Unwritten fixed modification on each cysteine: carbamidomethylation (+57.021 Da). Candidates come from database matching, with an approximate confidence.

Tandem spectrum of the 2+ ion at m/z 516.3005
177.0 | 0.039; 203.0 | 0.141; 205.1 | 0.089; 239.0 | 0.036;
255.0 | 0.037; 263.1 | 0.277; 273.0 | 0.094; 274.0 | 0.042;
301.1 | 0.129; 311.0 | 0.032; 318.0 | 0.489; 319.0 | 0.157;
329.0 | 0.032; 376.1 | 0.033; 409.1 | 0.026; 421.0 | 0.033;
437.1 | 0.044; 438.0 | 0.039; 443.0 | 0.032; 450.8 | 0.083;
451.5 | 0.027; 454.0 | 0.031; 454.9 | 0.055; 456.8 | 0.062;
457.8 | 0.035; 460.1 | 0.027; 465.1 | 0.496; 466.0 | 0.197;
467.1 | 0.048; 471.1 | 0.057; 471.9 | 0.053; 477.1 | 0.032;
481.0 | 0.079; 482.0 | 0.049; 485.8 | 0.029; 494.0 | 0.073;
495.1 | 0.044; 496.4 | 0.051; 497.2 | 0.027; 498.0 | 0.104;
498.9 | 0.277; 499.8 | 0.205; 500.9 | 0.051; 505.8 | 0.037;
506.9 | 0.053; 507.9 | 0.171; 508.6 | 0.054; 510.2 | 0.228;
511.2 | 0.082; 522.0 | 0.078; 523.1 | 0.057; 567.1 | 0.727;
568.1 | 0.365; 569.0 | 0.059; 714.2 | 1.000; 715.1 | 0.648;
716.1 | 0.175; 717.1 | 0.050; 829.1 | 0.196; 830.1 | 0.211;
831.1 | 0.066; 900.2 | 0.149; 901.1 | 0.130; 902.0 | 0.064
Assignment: GFIFGPPIAL
Assignment confidence: very strong, 98%
PTMs: none; Monoisotopic mass: 1030.5852 Da; Backbone bonds with an ion: 6 of 9; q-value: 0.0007; Neutral mass: 1030.586 Da; Residues whose order the peaks leave open: G1-F2, P6-I8
Peaks accounted for:
177.0 | 0.039 a2; 203.0 | 0.141 y2; 205.1 | 0.089 b2; 239.0 | 0.036 none;
255.0 | 0.037 none; 263.1 | 0.277 none; 273.0 | 0.094 none; 274.0 | 0.042 none;
301.1 | 0.129 none; 311.0 | 0.032 none; 318.0 | 0.489 b3; 319.0 | 0.157 none;
329.0 | 0.032 none; 376.1 | 0.033 none; 409.1 | 0.026 none; 421.0 | 0.033 none;
437.1 | 0.044 a4; 438.0 | 0.039 none; 443.0 | 0.032 none; 450.8 | 0.083 none;
451.5 | 0.027 none; 454.0 | 0.031 none; 454.9 | 0.055 none; 456.8 | 0.062 none;
457.8 | 0.035 none; 460.1 | 0.027 none; 465.1 | 0.496 b4; 466.0 | 0.197 b4 M+1;
467.1 | 0.048 none; 471.1 | 0.057 none; 471.9 | 0.053 none; 477.1 | 0.032 none;
481.0 | 0.079 none; 482.0 | 0.049 none; 485.8 | 0.029 none; 494.0 | 0.073 none;
495.1 | 0.044 none; 496.4 | 0.051 none; 497.2 | 0.027 none; 498.0 | 0.104 none;
498.9 | 0.277 none; 499.8 | 0.205 none; 500.9 | 0.051 none; 505.8 | 0.037 none;
506.9 | 0.053 none; 507.9 | 0.171 none; 508.6 | 0.054 none; 510.2 | 0.228 y5;
511.2 | 0.082 y5 M+1; 522.0 | 0.078 b5; 523.1 | 0.057 none; 567.1 | 0.727 y6;
568.1 | 0.365 y6 M+1; 569.0 | 0.059 none; 714.2 | 1.000 y7; 715.1 | 0.648 none;
716.1 | 0.175 none; 717.1 | 0.050 none; 829.1 | 0.196 b8; 830.1 | 0.211 none;
831.1 | 0.066 none; 900.2 | 0.149 b9; 901.1 | 0.130 none; 902.0 | 0.064 none

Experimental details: Digestion enzyme: trypsin. The fragments were produced by CID. Expect fragment mass errors of up to 0.5 m/z.